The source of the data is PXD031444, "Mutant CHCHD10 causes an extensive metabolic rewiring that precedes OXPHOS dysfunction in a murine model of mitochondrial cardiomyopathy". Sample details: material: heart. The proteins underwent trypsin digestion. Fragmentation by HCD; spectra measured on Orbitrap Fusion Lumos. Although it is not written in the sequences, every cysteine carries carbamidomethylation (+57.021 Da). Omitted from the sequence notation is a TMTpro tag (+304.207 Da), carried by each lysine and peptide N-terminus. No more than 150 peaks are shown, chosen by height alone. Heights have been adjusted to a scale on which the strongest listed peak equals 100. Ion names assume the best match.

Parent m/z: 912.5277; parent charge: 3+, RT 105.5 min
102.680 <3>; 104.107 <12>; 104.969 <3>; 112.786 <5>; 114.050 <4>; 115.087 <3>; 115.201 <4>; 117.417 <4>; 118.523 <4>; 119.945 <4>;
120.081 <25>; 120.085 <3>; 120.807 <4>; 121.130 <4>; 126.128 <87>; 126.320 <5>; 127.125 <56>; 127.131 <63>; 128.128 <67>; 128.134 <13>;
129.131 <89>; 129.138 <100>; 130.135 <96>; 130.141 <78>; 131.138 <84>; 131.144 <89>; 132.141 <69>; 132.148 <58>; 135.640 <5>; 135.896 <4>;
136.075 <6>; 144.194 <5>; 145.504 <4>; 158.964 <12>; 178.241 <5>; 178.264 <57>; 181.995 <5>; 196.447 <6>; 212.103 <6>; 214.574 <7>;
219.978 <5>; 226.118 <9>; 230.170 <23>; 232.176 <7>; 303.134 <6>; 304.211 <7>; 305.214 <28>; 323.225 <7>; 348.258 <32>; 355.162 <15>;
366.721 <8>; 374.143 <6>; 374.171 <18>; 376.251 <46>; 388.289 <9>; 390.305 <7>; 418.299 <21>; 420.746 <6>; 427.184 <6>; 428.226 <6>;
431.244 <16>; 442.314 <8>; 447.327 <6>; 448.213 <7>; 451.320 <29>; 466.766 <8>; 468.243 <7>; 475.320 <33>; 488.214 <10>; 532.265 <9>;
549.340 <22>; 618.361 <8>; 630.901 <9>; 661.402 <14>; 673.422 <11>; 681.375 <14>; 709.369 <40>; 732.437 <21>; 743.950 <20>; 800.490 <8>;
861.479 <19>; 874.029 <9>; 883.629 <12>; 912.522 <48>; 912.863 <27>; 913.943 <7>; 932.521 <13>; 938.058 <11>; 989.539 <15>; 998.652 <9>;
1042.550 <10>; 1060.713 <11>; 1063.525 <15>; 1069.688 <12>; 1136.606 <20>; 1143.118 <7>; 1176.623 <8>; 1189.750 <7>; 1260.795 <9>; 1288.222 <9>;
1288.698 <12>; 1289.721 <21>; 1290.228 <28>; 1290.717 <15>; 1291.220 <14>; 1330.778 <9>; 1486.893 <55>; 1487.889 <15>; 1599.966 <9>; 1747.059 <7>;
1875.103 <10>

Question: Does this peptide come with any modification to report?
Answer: No, nothing to report.

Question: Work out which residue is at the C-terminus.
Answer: Lysine, written K.

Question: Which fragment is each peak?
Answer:
  451.320 y_1+
  304.211 y_2++
  1060.713 y_6+
  1189.750 y_7+
  1260.795 y_8+
  630.901 y_8++
  1486.893 y_10+
  743.950 y_10++
  1599.966 y_11+
  800.490 y_11++
  1747.059 y_12+
  874.029 y_12++
  1875.103 y_14+
  938.058 y_14++
  376.251 b_1+
  475.320 b_2+
  661.402 b_3+
  732.437 b_4+
  861.479 b_5+
  932.521 b_6+
  989.539 b_7+
  1136.606 b_8+
  348.258 a_1+
  447.327 a_2+
  427.184 internal PEAE
  120.081 imm. F
  305.214 tag ion
  126.128 reporter
  127.125 reporter
  127.131 reporter
  128.128 reporter
  128.134 reporter
  129.131 reporter
  129.138 reporter
  130.135 reporter
  130.141 reporter
  131.138 reporter
  131.144 reporter
  132.141 reporter
  132.148 reporter
  1487.889 y_10+ M+1

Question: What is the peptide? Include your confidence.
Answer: AVWAEAGFLPEAELLNLRK
Probability: 0.99

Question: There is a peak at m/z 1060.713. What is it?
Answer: The peak at m/z 1060.713 comes from y_6+, that is, the last 6 residues (LLNLRK), charge 1+.